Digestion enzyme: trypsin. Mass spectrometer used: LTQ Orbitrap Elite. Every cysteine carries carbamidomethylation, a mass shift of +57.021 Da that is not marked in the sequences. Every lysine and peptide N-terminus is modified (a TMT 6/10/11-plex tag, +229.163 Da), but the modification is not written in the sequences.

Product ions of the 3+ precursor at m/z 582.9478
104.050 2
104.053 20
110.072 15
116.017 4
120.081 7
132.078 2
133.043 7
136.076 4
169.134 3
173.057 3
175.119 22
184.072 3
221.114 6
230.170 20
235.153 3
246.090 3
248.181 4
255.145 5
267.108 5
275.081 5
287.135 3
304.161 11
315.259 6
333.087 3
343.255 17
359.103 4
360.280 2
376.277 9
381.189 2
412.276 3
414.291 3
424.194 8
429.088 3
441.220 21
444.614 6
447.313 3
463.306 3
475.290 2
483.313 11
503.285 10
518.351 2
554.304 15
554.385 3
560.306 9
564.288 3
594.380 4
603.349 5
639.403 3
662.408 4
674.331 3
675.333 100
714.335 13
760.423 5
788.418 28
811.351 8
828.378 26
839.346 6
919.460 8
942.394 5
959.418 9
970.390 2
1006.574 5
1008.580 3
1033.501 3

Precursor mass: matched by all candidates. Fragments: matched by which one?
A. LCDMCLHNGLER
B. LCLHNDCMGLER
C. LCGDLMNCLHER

C - LCGDLMNCLHER. Tally of matched b and y ions: 4 for A, 4 for B and 15 for C.

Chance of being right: 99%
Peak annotations: 675.333 is b4, 788.418 is b5, 828.378 is y6, 175.119 is y1, 441.220 is y3, 230.170 is cleaved tag, 104.053 is immonium M, 343.255 is b1, 110.072 is immonium H, 554.304 is y4, 714.335 is y5, 304.161 is y2, 503.285 is b2, 959.418 is y7, 560.306 is b3, 424.194 is y3-NH3, 811.351 is y6-NH3, 919.460 is b6, 133.043 is immonium C(cam), 221.114 is y3²⁺, 315.259 is a1, 760.423 is a5, 275.081 is int NC, 267.108 is int HE, 942.394 is y7-NH3, 1033.501 is b7, 333.087 is int CGD, 173.057 is int GD, 246.090 is int MN, 287.135 is y2-NH3, 475.290 is a2